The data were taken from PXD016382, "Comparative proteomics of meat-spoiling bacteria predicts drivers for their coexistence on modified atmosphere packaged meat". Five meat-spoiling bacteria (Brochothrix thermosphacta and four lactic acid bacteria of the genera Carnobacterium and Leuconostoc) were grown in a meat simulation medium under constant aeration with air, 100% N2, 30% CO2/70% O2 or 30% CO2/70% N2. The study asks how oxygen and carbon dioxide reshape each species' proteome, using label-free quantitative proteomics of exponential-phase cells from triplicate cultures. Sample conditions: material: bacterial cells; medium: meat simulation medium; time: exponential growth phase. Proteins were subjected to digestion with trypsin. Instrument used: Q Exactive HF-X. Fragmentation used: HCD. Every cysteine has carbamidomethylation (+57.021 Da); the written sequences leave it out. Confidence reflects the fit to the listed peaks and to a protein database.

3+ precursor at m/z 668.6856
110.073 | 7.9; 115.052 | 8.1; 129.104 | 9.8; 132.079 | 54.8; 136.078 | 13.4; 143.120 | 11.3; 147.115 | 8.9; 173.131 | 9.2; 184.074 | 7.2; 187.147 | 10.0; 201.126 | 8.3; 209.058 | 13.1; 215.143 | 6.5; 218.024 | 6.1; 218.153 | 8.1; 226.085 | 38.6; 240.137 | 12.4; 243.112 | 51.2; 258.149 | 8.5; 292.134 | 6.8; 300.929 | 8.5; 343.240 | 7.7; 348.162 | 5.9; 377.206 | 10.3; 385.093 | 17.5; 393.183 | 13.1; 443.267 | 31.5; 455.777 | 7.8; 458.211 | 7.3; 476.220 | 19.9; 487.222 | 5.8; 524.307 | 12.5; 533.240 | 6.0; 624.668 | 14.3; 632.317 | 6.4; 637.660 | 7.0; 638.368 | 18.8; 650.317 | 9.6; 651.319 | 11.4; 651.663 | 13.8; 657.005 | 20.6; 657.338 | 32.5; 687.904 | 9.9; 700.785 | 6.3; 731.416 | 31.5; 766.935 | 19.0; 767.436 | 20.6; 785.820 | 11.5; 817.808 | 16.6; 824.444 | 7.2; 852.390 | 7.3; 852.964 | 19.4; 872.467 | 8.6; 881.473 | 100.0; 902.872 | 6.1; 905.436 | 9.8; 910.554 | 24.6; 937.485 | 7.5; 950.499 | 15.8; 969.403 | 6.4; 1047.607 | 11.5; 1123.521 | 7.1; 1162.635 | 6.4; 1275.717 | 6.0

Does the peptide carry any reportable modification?
No, none.

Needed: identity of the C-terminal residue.
It is lysine (K).

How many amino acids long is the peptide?
19 residues.

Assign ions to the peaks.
{"110.073": "H immonium", "115.052": "GG internal", "129.104": "y(1)-H2O", "147.115": "y(1)", "201.126": "y(2)-NH3", "218.153": "y(2)", "226.085": "b(2)-NH3", "240.137": "EK-H2O internal", "243.112": "b(2)", "258.149": "EK internal", "443.267": "y(4)", "455.777": "y(8)^2", "524.307": "y(9)^2", "638.368": "y(11)^2", "687.904": "y(12)^2", "731.416": "y(13)^2", "766.935": "y(14)^2", "767.436": "y(14)^2 13C", "824.444": "y(15)^2", "852.964": "y(16)^2", "872.467": "y(17)-H2O^2", "881.473": "y(17)^2", "910.554": "y(8)", "1047.607": "y(9)", "1162.635": "y(10)", "1275.717": "y(11)"}

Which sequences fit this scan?
NQGGDASVIDHPEKLPQAK, high

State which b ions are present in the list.
b2.

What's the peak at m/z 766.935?
The ion y(14)^2 accounts for m/z 766.935: the last 14 residues (ASVIDHPEKLPQAK), charge 2+.

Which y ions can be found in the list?
y1, y2, y4, y8, y9, y10, y11, y12, y13, y14, y15, y16 and y17.